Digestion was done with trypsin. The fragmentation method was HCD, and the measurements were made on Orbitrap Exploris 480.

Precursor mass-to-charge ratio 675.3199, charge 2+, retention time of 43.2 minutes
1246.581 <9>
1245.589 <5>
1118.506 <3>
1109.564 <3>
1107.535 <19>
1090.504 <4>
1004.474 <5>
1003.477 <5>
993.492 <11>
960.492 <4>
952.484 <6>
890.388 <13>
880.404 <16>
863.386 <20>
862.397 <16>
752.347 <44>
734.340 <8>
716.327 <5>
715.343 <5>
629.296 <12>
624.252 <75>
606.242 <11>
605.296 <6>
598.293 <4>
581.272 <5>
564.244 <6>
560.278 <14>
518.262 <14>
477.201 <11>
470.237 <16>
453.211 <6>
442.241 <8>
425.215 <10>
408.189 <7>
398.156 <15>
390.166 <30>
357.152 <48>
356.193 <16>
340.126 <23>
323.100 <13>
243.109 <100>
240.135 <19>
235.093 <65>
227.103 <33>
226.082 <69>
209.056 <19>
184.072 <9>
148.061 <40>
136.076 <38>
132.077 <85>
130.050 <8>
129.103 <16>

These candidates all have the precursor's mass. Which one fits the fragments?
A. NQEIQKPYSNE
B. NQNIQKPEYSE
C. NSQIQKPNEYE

B, sequence NQNIQKPEYSE. Matches (b and y ions) = 3 for A, 13 for B and 1 for C.

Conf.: almost certain
What each peak is:
- y1-H2O, 130.050
- imm Y, 136.076
- y1, 148.061
- b2-NH3, 226.082
- PE internal, 227.103
- y2, 235.093
- b2, 243.109
- b3-NH3, 340.126
- QNI internal, 356.193
- b3, 357.152
- PEY internal, 390.166
- y3, 398.156
- a4, 442.241
- b4-NH3, 453.211
- b4, 470.237
- PEYS internal, 477.201
- KPEY internal, 518.262
- b5-NH3, 581.272
- b5, 598.293
- y5-H2O, 606.242
- y5, 624.252
- y6-H2O, 734.340
- y6, 752.347
- y7-H2O, 862.397
- y7-NH3, 863.386
- y7, 880.404
- b8, 952.484
- y8, 993.492
- y9-NH3, 1090.504
- y9, 1107.535